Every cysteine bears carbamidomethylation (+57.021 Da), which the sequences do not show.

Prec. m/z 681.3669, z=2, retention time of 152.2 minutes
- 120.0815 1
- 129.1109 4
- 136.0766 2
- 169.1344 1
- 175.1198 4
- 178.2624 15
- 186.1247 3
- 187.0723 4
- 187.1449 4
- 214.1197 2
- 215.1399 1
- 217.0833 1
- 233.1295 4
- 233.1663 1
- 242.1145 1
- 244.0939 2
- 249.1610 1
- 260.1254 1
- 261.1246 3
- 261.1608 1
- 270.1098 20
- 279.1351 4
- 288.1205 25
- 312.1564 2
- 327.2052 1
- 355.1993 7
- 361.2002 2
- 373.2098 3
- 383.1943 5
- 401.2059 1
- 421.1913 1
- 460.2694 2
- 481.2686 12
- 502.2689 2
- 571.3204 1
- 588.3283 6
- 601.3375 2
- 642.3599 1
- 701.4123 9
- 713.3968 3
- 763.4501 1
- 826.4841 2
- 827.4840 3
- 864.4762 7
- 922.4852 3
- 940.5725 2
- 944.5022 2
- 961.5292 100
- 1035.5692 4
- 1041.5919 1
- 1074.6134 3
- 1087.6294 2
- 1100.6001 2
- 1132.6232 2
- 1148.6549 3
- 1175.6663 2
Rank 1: ADTLPYLQVWR
Conf.: 99%
Formula: C64H96N16O17
Calculated monoisotopic mass: 1360.7139 Da
Share of listed intensity explained: 74%
Cleavages seen: 9 of 10
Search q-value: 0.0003
Protein: Hypothetical conserved protein (RHE_CH02881, Q2K687)
Position in protein: 221-231
Measured neutral mass: 1360.719 Da
Peaks accounted for:
y(7)	961.5292
b(3)	288.1205
b(3)-H2O	270.1098
y(7)²⁺	481.2686
y(5)	701.4123
y(6)	864.4762
y(4)	588.3283
b(4)-H2O	383.1943
b(2)	187.0723
internal-PY-CO	233.1295
internal-TL-CO	187.1449
y(1)	175.1198
y(8)	1074.6134
internal-PY	261.1246
a(4)	373.2098
y(2)	361.2002
y(3)	460.2694
internal-PYLQ	502.2689
y(9)	1175.6663
y(7)-NH3	944.5022
internal-PYLQV	601.3375
imm. Y	136.0766
b(4)	401.2059
internal-DT	217.0833
internal-TL	215.1399
a(3)	260.1254

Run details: The biological material was derived from Rhizobium etli CFN 42. Cells lysed in urea/CHAPS, reduced, alkylated with IAA, ethanol-precipitated, lysines chemically acetylated, trypsin-digested, SDC removed; nano-LC-MS/MS on Orbitrap, MaxQuant label-free identification. Sample details: strain: CFN42; material: bacteroids from root nodules; setting: symbiosis with Phaseolus vulgaris; time: 18 days post-inoculation. Digested with trypsin. MS instrument: LTQ | fragmentation: HCD.